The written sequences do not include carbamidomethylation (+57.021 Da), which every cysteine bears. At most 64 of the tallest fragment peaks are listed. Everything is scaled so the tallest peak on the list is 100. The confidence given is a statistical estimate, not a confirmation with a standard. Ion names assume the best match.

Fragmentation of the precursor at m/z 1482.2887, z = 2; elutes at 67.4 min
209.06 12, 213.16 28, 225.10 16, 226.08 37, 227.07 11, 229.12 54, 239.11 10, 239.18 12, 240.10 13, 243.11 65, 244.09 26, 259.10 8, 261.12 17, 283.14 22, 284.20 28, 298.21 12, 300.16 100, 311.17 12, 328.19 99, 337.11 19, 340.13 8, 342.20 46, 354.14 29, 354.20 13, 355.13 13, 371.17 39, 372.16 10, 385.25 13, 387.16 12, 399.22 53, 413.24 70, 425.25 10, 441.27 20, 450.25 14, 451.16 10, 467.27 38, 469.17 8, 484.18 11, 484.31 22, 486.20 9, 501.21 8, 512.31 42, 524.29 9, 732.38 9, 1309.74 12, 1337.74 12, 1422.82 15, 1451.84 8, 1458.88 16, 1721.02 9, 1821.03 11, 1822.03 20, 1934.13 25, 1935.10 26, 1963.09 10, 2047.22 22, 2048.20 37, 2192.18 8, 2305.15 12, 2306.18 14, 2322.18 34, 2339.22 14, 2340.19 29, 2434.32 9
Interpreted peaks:
* 261.12 = y2
* 2339.22 = y21
* 213.16 = b2
* 328.19 = b3
* 441.27 = b4
* 512.31 = b5
* 243.11 = y2-18
* 244.09 = y2-17
* 371.17 = y3-18
* 372.16 = y3-17
* 486.20 = y4-17
* 2322.18 = y21-17
* 484.31 = a5
* 259.10 = internal SGN
* 283.14 = internal PGQ
* 298.21 = internal LAI
* 300.16 = internal DLA
* 311.17 = internal PVN
* 342.20 = internal LDL
* 387.16 = internal SGNQ
* 413.24 = internal LDLA
* 467.27 = internal PVNR
* 524.29 = internal PGQLQ
Likeliest peptide: VLDLAIPVNRPGQLQSFLLSGNQNQQN
Posterior probability: 60%
Alternative assignments: none
Precursor neutral mass: 2962.563 Da

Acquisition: Peptides were produced with trypsin as the protease. Peptides were fragmented with HCD.